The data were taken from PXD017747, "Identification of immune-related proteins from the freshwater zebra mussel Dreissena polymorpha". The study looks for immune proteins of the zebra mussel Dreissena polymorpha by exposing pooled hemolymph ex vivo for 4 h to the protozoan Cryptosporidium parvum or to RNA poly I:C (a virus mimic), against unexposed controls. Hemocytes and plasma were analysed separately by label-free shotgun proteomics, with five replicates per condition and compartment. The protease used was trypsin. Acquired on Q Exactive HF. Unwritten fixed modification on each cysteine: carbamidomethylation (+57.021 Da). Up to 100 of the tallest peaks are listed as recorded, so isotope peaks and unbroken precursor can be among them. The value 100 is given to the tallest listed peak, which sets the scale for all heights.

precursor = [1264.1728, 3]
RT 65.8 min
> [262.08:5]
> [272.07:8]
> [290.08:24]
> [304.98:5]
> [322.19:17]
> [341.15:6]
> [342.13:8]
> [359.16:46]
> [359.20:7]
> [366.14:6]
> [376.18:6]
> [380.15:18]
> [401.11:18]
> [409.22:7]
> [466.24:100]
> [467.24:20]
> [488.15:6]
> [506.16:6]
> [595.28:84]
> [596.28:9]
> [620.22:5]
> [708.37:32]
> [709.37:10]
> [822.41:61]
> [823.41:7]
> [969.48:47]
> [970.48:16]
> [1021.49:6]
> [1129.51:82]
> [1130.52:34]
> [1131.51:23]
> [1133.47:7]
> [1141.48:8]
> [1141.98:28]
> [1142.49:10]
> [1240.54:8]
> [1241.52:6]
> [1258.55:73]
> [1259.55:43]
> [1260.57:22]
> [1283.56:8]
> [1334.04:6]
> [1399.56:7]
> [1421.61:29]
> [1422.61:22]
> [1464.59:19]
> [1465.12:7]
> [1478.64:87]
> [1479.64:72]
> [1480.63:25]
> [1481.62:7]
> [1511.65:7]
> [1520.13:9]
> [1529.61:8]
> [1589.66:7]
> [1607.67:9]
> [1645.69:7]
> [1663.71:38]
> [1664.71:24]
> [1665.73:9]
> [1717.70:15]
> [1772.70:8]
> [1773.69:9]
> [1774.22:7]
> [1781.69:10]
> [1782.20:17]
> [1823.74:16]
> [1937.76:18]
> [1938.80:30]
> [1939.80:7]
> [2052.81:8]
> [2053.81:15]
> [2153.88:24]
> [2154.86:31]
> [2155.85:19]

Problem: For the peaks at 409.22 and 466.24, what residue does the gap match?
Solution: Observed 57.02, residue mass 57.02, matched to glycine (G).

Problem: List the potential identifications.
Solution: TQECTDENECELKTDNCGQGYECFNIEGSFR
Match confidence: 0.99

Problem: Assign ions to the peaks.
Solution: 322.19: y2; 409.22: y3; 466.24: y4; 595.28: y5; 708.37: y6; 822.41: y7; 969.48: y8; 1129.51: y9; 1258.55: y10; 1421.61: y11; 1478.64: y12; 1663.71: y14; 1823.74: y15; 1937.76: y16; 2052.81: y17; 2153.88: y18; 1141.48: y19(2+); 359.16: b3; 620.22: b5; 1240.54: y10-H2O; 1241.52: y10-NH3; 1589.66: y13-NH3; 1645.69: y14-H2O; 1334.04: y22-NH3(2+); 1520.13: y25-NH3(2+); 1772.70: y29-NH3(2+); 341.15: b3-H2O; 342.13: b3-NH3; 262.08: internal CT; 272.07: internal EC-H2O; 290.08: internal EC; 506.16: internal ECTD; 467.24: y4 13C; 596.28: y5 13C; 709.37: y6 13C; 970.48: y8 13C; 1130.52: y9 13C; 1259.55: y10 13C; 1422.61: y11 13C; 1479.64: y12 13C; 1664.71: y14 13C; 2053.81: y17 13C

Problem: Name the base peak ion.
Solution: The ion y4 accounts for m/z 466.24: the last 4 residues (GSFR), charge 1+.

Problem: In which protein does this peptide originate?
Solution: EGF-like domain-containing protein (DPMN_004896, A0A9D4MSG1), residues 317 to 347.